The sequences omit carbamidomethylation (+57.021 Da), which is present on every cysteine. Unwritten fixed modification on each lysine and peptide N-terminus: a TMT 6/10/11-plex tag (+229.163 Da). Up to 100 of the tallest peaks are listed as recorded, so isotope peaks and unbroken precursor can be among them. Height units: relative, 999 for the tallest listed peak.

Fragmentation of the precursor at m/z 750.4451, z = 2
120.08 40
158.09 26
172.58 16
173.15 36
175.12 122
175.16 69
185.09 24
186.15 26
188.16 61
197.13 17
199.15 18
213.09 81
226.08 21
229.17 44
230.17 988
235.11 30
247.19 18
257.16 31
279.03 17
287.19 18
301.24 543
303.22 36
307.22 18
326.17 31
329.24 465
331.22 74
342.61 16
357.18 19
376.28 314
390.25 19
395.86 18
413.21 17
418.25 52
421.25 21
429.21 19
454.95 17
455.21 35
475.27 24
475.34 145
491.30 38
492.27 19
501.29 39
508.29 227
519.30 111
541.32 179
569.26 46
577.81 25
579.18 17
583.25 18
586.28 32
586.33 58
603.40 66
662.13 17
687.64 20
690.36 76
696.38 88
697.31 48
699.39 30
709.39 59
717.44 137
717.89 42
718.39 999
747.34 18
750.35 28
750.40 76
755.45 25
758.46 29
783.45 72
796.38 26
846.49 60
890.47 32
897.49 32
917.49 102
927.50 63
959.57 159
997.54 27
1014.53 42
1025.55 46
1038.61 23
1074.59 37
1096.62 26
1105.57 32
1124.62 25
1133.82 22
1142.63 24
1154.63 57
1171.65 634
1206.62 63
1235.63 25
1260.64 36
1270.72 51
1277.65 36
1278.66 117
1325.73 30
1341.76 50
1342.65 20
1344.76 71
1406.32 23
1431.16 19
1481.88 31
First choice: VPDLENQVK (confidence 99%)
PTMs: only the fixed ones; Precursor mass error: -0.3 ppm; Observed mass: 1498.876 Da; Stretches of unproven order: none
Matched peaks: y1 +K = 376.28 | y2 +V = 475.34 | y3 +Q = 603.40 | y4 +N = 717.44 | y5 +E = 846.49 | y6 +L = 959.57 | y7 +D = 1074.59 | y8 +P = 1171.65 | y8++ = 586.33 | b1 +V = 329.24 | b3 +PD = 541.32 | b5 +LE = 783.45 | b6 +N = 897.49 | b7 +Q = 1025.55 | b8 +V = 1124.62 | y8-NH3 = 1154.63 | y8-NH3++ = 577.81 | a1 = 301.24 | a5 = 755.45 | a7 = 997.54 | a8 = 1096.62 | int PDL = 326.17 | int LEN = 357.18 | int PDLE = 455.21 | int PDLEN = 569.26 | int PDLENQ = 697.31 | tag ion = 230.17

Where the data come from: Peptides were produced with trypsin as the protease. Acquired on Orbitrap Fusion Lumos.